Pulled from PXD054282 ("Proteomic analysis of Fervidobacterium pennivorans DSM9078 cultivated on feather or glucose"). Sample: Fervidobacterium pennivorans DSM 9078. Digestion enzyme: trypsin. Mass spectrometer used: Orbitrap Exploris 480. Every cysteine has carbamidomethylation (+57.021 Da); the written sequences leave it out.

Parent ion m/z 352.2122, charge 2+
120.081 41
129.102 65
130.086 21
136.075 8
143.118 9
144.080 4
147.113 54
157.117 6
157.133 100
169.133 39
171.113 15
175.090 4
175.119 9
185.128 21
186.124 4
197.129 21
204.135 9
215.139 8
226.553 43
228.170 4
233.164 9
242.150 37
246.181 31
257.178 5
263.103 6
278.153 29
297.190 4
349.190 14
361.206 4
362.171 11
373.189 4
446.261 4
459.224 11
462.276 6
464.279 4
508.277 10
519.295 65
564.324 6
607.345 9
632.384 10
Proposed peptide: ALGLAMK
Probability correct: 99%
PTMs: none
Monoisotopic mass: 702.4098 Da
Cleavages seen: 6 of 6
Source protein: DUF155 domain-containing protein (Ferpe_0916, H9UBY4)
Position in protein: 159-165
Neutral mass: 702.410 Da
Stretches of unproven order: none
Matched peaks:
129.102	y1-H2O
130.086	y1-NH3
143.118	internal-LG-CO
147.113	y1
157.133	a2
171.113	internal-LG
185.128	b2
242.150	b3
278.153	y2
349.190	y3
373.189	internal-GLAM
462.276	y4
519.295	y5
632.384	y6